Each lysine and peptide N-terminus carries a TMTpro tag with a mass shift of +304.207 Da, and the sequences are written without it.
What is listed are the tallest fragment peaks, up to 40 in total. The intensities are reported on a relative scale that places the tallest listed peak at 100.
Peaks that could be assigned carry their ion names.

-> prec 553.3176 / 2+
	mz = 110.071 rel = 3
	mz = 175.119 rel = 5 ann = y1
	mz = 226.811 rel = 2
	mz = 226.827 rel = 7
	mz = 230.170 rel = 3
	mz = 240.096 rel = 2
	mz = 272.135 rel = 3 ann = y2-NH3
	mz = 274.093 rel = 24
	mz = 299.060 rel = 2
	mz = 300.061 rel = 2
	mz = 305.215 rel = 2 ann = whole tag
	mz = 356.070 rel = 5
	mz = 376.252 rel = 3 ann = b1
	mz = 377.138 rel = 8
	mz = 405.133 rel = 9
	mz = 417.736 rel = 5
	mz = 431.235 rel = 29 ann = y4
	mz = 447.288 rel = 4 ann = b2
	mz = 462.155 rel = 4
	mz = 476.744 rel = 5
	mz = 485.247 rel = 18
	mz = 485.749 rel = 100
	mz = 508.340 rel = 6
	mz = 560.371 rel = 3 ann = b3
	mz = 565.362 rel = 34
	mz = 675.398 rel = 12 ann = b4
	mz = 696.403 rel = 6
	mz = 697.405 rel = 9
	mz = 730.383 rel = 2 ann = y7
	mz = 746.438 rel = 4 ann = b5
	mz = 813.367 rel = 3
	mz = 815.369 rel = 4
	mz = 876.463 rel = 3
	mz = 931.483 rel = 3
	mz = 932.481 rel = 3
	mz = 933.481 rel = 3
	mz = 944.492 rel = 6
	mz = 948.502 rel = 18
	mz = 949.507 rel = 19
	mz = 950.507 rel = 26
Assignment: AAIDAANR (99%)
Modified residues: only the fixed ones | Precursor error: -0.5 ppm | Bond coverage: 6 of 7 | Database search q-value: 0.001

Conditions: Digest: trypsin. For these measurements the instrument was Orbitrap Fusion Lumos.